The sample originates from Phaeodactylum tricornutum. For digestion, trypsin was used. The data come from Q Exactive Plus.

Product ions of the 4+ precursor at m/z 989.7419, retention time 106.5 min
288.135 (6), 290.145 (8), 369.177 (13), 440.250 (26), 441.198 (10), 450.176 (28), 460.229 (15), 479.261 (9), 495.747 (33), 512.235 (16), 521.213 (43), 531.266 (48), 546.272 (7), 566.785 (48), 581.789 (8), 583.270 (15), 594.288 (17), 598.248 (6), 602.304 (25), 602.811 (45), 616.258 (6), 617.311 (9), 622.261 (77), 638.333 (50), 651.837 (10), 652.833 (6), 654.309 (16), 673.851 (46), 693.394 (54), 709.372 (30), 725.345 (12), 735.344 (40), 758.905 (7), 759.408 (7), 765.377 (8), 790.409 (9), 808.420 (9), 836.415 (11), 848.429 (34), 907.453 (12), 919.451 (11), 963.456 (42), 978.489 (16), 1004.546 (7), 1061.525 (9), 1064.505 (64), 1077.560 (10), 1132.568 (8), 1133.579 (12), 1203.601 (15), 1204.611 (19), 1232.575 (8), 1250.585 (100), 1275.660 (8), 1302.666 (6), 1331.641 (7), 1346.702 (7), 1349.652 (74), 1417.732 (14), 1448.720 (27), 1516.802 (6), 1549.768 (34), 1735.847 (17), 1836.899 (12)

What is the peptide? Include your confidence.
ITPQPGVDPVEAAAAVAGESSTATWTVVWTDLLTAC[+57.0215]DR
Match confidence: 0.99

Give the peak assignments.
y(2) = 290.15, y(3) = 450.18, y(4) = 521.21, y(5) = 622.26, y(6) = 735.34, y(7) = 848.43, y(8) = 963.46, y(9) = 1064.51, y(10) = 1250.59, y(11) = 1349.65, y(12) = 1448.72, y(13) = 1549.77, y(14) = 1735.85, y(15) = 1836.90, b(4) = 440.25, b(7) = 693.39, b(8) = 808.42, b(10) = 1004.55, b(11) = 1133.58, b(12) = 1204.61, b(13) = 1275.66, b(14) = 1346.70, b(15) = 1417.73, b(16) = 1516.80, y(10)-H2O = 1232.58, y(11)-H2O = 1331.64, b(8)-H2O = 790.41, internal TW = 288.14, internal PGVD = 369.18, internal DPVE = 441.20, internal PQPGV = 479.26, internal PQPGVD = 594.29

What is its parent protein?
Ribulose bisphosphate carboxylase large chain (rbcL, Q9TK52), residues 46 to 83.

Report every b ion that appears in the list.
b4, b7, b8, b10, b11, b12, b13, b14, b15 and b16.

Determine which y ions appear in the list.
y2, y3, y4, y5, y6, y7, y8, y9, y10, y11, y12, y13, y14 and y15.

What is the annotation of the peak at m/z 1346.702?
m/z 1346.702 = b(14); the first 14 residues (ITPQPGVDPVEAAA), charge 1+.